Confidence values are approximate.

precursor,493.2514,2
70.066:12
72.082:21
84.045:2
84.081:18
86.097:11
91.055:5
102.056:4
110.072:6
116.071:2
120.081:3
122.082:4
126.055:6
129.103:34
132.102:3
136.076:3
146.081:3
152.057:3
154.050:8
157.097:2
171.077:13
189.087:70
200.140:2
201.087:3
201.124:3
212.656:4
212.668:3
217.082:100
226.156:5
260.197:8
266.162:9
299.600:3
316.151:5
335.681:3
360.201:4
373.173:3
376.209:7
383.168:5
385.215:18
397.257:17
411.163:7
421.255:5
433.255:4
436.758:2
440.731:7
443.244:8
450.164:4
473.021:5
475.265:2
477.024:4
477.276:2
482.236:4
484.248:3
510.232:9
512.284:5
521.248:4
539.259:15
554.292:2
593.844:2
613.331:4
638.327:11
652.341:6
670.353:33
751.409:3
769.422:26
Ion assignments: 217.082 is b2, 189.087 is a2, 129.103 is internal-VG-CO, 670.353 is y6, 769.422 is y7, 72.082 is imm(V), 385.215 is y7++, 84.081 is imm(K-NH3), 397.257 is y3, 86.097 is imm(L/I), 266.162 is internal-HK, 260.197 is y2, 411.163 is internal-GTDH, 376.209 is y7-H2O++, 440.731 is y8-H2O++, 110.072 is imm(H), 652.341 is y6-H2O, 316.151 is b3, 512.284 is y4, 482.236 is internal-TDHK, 613.331 is y5, 102.056 is imm(E), 484.248 is prec-H2O++, 751.409 is y7-H2O, 335.681 is y6++, 132.102 is y1, 373.173 is b4, 84.045 is imm(E-H2O), 157.097 is internal-VG
Peptide call: SEVGTDHKL [0.99]
Chemical formula: C41H68N12O16; Calculated mass: 984.4876 Da; Precursor mass error: +0.6 ppm; Intensity explained: 71%; Cleavages seen: 7 of 8; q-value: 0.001; Protein: Protein TASOR (TASOR, Q9UK61); Protein's organism: Homo sapiens; Precursor neutral mass: 984.488 Da; Residues the ladder does not order: S1-E2

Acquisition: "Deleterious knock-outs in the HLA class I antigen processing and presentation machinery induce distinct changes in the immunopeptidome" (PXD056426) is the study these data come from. The sample was obtained from Homo sapiens. Sample conditions: strain: HAP1; material: cultured cells; extract: HLA class I immunopeptides (W6/32 immunoprecipitation). These peptides were analyzed without prior protease digestion. Fragmentation by HCD; spectra measured on Q Exactive HF.